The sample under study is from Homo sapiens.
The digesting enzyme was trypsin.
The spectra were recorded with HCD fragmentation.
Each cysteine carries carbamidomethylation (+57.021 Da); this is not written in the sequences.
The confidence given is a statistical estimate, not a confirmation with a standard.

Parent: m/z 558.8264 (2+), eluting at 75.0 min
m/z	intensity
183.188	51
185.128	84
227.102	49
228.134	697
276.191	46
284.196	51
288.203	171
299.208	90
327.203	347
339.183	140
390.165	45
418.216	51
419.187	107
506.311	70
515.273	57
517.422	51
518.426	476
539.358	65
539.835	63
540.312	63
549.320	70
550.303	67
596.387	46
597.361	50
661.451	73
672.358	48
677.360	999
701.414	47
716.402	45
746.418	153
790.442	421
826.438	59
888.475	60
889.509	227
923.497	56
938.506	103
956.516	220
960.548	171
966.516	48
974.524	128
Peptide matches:
1. [Carbamyl]-LAVLPYELR - high, 99%
Modified residues: carbamylation on the N-terminus; Mass error: +3.9 ppm; Species: Homo sapiens; Measured neutral mass: 1115.638 Da; Residues whose order the peaks leave open: P5-E7, L8-R9
What each peak is:
- 288.203: y2
- 677.360: y5
- 339.183: y5 2+
- 790.442: y6
- 889.509: y7
- 960.548: y8
- 228.134: b2
- 327.203: b3
- 299.208: a3
- 284.196: int(AVL)
- 390.165: int(PYE)